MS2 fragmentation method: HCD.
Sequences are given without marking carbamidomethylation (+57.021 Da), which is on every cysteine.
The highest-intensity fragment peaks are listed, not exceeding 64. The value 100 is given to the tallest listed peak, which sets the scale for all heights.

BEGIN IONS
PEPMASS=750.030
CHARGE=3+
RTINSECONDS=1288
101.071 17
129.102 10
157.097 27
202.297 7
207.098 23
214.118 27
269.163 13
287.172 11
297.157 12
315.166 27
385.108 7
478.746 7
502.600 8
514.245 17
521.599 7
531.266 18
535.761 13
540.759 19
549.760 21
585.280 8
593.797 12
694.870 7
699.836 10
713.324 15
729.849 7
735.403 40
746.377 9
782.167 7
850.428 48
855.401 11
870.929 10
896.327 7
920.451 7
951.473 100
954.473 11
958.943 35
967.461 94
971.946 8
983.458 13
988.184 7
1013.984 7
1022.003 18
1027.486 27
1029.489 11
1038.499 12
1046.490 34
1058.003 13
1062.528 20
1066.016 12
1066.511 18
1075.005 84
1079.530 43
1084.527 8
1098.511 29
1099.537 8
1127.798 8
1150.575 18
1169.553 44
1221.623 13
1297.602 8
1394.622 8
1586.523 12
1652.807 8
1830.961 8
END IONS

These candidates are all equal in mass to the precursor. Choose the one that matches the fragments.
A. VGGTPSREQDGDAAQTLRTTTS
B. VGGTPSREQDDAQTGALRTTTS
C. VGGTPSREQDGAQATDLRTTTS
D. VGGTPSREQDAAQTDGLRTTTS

D; VGGTPSREQDAAQTDGLRTTTS. Matched b and y ions by option: 11 for A, 11 for B, 11 for C and 22 for D.

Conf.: near certain, 99%
Annotation: 951.473 is y9 | 967.461 is y18++ | 1075.005 is y21++ | 850.428 is y8 | 1169.553 is b12 | 1079.530 is y10 | 735.403 is y7 | 958.943 is y18-NH3++ | 1046.490 is y20++ | 1098.511 is b11 | 214.118 is b3 | 1027.486 is b10 | 157.097 is b2 | 315.166 is b4 | 207.098 is y2 | 549.760 is b11++ | 540.759 is b11-H2O++ | 1150.575 is y11 | 1066.511 is y21-NH3++ | 531.266 is y10-H2O++ | 514.245 is b10++ | 101.071 is imm(Q) | 713.324 is internal PSREQD | 1221.623 is y12 | 297.157 is b4-H2O | 1066.016 is y21-H2O++ | 287.172 is a4 | 699.836 is b14++ | 129.102 is a2 | 585.280 is b12++ | 1297.602 is b13 | 920.451 is b18++